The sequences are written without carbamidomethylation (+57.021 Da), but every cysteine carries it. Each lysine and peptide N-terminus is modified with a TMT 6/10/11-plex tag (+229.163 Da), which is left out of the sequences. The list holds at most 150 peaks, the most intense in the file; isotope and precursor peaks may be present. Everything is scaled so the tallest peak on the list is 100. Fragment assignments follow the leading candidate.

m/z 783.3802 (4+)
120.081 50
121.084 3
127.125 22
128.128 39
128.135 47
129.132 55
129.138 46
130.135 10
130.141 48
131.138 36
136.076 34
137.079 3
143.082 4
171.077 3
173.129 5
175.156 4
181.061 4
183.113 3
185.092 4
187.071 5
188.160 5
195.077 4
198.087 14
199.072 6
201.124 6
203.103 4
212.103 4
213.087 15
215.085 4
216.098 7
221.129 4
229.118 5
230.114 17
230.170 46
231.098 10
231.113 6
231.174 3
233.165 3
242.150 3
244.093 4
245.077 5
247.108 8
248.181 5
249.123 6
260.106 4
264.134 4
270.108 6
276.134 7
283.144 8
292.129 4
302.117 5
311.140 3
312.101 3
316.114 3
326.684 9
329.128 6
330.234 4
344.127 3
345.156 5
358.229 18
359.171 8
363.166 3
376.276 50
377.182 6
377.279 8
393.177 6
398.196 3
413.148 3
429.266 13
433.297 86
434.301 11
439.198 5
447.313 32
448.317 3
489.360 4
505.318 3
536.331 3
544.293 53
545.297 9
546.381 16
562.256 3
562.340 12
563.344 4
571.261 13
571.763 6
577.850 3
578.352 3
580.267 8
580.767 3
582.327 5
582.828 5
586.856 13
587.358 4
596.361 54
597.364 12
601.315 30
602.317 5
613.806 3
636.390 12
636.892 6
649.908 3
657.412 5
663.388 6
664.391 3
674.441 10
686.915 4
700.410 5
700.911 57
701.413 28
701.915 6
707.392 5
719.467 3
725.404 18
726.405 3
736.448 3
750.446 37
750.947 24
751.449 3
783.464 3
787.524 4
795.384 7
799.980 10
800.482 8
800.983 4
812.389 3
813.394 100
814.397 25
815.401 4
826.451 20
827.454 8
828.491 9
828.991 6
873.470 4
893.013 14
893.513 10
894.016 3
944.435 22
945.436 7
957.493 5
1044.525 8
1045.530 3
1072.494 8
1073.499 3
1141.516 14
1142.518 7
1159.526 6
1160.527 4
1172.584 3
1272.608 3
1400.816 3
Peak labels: 376.276 [y1 +K], 433.297 [y2 +G], 596.361 [y3 +Y], 725.404 [y4 +E], 826.451 [y5 +T], 957.493 [y6 +M], 1044.525 [y7 +S], 1172.584 [y8 +Q], 358.229 [b1 +Q], 429.266 [b2 +A], 544.293 [b3 +D], 601.315 [b4 +G], 813.394 [b6 +PD], 944.435 [b7 +M], 1072.494 [b8 +Q], 1159.526 [b9 +S], 1272.608 [b10 +L], 578.352 [y3-H2O], 707.392 [y4-H2O], 795.384 [b6-H2O], 1141.516 [b9-H2O], 330.234 [a1], 173.129 [internal-SL-CO], 183.113 [internal-SL-H2O], 185.092 [internal-PD-CO], 187.071 [internal-AD], 198.087 [internal-QS-H2O], 201.124 [internal-SL], 203.103 [internal-TE-CO], 212.103 [internal-TQ-H2O], 213.087 [internal-PD], 216.098 [internal-QS], 221.129 [internal-FT-CO], 230.114 [internal-TQ], 231.098 [internal-TE], 231.113 [internal-FT-H2O], 244.093 [internal-ADG], 249.123 [internal-FT], 260.106 [internal-MQ], 264.134 [internal-QY-CO], 270.108 [internal-DGP], 276.134 [internal-FQ], 283.144 [internal-YF-CO], 292.129 [internal-QY], 311.140 [internal-YF], 344.127 [internal-PDM], 345.156 [internal-FQS-H2O], 359.171 [internal-FTQ-H2O], 363.166 [internal-FQS], 377.182 [internal-FTQ], 393.177 [internal-TQY], 439.198 [internal-QYF], 120.081 [immonium F], 136.076 [immonium Y], 230.170 [intact tag], 127.125 [reporter ion], 128.128 [reporter ion], 128.135 [reporter ion], 129.132 [reporter ion], 129.138 [reporter ion], 130.135 [reporter ion], 130.141 [reporter ion], 131.138 [reporter ion], 121.084 [immonium F iso1], 137.079 [immonium Y iso1], 231.174 [intact tag iso1], 377.279 [y1 iso1], 434.301 [y2 iso1], 545.297 [b3 iso1], 597.364 [y3 iso1], 602.317 [b4 iso1], 726.405 [y4 iso1], 814.397 [b6 iso1], 815.401 [b6 iso2], 827.454 [y5 iso1], 945.436 [b7 iso1], 1045.530 [y7 iso1], 1073.499 [b8 iso1], 1142.518 [b9-H2O iso1], 1160.527 [b9 iso1]
ID: QADGPDMQSLFTQYFQSMTEYGK
P(correct): 99%
Chemical formula: C133[13C]8H210N30[15N]2O44S2; Monoisotopic mass: 3129.4829 Da; Precursor mass error: +2.8 ppm; Cleavages seen: 17 of 22; Source protein: Apolipoprotein A-II (Apoa2, A7YL62); Organism: Mus musculus
Apparently also in the isolation window: LKNEGATVEVVGEMLDEAIQVAK [z=4] - 447.313 [y2], 546.381 [y3], 674.441 [y4], 787.524 [y5], 1400.816 [b9]

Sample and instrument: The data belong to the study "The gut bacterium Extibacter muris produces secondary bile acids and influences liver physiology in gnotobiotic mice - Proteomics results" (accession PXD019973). Biological source: Mus musculus. The digesting enzyme was trypsin. Instrument = Q Exactive HF.